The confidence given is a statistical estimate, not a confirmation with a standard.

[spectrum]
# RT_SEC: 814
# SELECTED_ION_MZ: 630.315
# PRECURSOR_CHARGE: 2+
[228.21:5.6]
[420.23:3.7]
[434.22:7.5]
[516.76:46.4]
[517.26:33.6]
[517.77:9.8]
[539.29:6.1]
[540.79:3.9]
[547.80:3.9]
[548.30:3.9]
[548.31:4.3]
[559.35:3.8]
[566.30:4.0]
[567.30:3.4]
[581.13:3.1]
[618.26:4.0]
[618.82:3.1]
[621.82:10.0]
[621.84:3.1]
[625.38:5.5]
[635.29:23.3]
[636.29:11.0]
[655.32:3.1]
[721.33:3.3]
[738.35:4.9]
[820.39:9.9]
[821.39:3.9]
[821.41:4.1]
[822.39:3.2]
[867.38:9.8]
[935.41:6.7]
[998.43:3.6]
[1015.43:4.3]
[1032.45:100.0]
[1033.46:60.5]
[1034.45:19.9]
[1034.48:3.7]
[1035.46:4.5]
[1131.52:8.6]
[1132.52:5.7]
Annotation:
- b2, 228.21
- y9++, 516.76
- b10++, 547.80
- y10++, 566.30
- y5-NH3, 618.26
- b6, 625.38
- y5, 635.29
- y5 iso1, 636.29
- y7, 820.39
- y7 iso1, 821.39
- y8, 935.41
- y9-NH3, 1015.43
- y9, 1032.45
- y9 iso1, 1033.46
- y10, 1131.52
- y10 iso1, 1132.52
Rank 1: KVPDGKPENEF (near certain)
Formula: C56H86N14O19; Share of listed intensity explained: 66%; Bonds covered: 6 of 10; Organism: Homo sapiens

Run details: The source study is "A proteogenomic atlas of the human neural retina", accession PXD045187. Species: Homo sapiens. Proteogenomic atlas of the healthy human neural retina, combining long-read RNA sequencing, whole-genome sequencing and shotgun proteomics to find novel transcript and protein isoforms. Neural retina from three donors without visual impairment was digested with several proteases to maximise coverage and searched against a custom database of predicted novel open reading frames. Peptides were produced with chymotrypsin as the protease. Instrument for these spectra: timsTOF Pro 2. Fragment tolerance: 0.5 m/z.